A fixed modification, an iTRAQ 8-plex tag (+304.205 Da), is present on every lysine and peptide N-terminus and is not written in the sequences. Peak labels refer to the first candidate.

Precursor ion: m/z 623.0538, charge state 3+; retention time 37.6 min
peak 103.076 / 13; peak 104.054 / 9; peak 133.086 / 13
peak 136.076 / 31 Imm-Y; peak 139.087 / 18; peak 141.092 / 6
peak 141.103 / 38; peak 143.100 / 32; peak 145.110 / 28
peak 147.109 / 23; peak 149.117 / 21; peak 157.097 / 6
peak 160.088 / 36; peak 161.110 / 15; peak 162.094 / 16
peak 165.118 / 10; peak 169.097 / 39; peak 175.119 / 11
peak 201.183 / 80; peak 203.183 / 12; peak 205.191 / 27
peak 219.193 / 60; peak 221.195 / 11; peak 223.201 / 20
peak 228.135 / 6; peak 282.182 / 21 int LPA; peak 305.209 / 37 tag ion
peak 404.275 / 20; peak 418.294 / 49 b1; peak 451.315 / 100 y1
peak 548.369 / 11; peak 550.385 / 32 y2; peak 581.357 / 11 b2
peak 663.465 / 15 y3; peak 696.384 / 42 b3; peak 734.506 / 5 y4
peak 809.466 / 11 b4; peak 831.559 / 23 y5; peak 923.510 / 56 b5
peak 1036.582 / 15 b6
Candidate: LYDLNLPALVK, probability 0.99
Modified residues: only the fixed ones | Calculated monoisotopic mass: 1866.1440 Da | Mass error: -2.4 ppm | Bond coverage: 10 of 10 | Source protein: Cytoplasmic protein (A0A3Q1GET0) | Residues: 106-116 | Protein's organism: Acanthochromis polyacanthus | Precursor neutral mass: 1866.140 Da

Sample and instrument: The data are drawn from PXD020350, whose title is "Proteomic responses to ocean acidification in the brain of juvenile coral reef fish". The specimen is from Acanthochromis polyacanthus. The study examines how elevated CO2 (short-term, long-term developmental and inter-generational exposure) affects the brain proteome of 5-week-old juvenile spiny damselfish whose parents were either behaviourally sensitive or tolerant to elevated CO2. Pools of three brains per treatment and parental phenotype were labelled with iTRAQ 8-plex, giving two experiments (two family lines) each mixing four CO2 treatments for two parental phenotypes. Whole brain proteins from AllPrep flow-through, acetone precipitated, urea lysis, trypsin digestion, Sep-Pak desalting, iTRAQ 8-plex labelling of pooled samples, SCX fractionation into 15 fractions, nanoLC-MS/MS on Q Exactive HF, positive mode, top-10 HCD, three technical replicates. Sample details: material: whole brain; time: juvenile, 5 weeks old; extract: protein, tryptic peptides, SCX fractionated; mixed channels: control and elevated CO2 (short-term, long-term, inter-generational) for sensitive and tolerant parental phenotypes. Proteins were cut into peptides with trypsin. Measured on Q Exactive HF.